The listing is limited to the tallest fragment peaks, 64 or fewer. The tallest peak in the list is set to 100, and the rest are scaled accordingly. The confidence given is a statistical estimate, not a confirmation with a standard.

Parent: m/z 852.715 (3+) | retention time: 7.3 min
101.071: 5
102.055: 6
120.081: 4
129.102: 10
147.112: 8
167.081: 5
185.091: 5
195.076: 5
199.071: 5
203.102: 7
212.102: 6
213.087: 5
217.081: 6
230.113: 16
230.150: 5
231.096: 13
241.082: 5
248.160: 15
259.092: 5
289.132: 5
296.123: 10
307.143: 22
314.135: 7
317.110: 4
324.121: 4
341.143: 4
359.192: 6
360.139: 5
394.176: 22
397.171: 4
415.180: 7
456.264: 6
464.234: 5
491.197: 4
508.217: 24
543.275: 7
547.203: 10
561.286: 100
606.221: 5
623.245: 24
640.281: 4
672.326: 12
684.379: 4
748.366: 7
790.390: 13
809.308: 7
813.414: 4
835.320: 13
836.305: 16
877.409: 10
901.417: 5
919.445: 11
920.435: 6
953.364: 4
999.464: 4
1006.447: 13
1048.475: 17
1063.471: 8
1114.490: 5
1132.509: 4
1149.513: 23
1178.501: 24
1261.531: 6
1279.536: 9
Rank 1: KPFM[Oxidation]LDEEGDTQTEETQPSETK - high
Observed mass: 2555.123 Da; Stretches of unproven order: K1-D6, T16-Q17, S19-E20
Interpreted peaks:
561.29 → y(5)
1178.50 → b(10)
1149.51 → y(10)
1048.48 → y(9)
230.11 → int. TQ
248.16 → y(2)
790.39 → y(7)
1006.45 → b(8)
231.10 → int. TE
129.10 → y(1)-H2O
877.41 → b(7)
296.12 → int. PSE-H2O
1279.54 → b(11)
147.11 → y(1)
1063.47 → b(9)
543.28 → y(5)-H2O
203.10 → int. TE-CO
748.37 → b(6)
314.14 → int. PSE
415.18 → int. PSET
1261.53 → b(11)-H2O
102.06 → E immonium
359.19 → y(3)-H2O
212.10 → int. TQ-H2O
217.08 → int. DT
185.09 → int. PS
213.09 → int. TE-H2O
101.07 → Q immonium
259.09 → int. EE
241.08 → int. EE-H2O
901.42 → y(8)-H2O
167.08 → int. PS-H2O
360.14 → int. TEE
464.23 → y(4)
230.15 → y(2)-H2O
199.07 → int. DT-H2O
640.28 → b(11)^2
120.08 → F immonium
813.41 → b(7)-CH4SO

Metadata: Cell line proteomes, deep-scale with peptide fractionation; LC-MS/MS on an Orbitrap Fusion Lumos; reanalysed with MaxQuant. Proteolytic enzyme: trypsin. These spectra were measured on Orbitrap Fusion Lumos.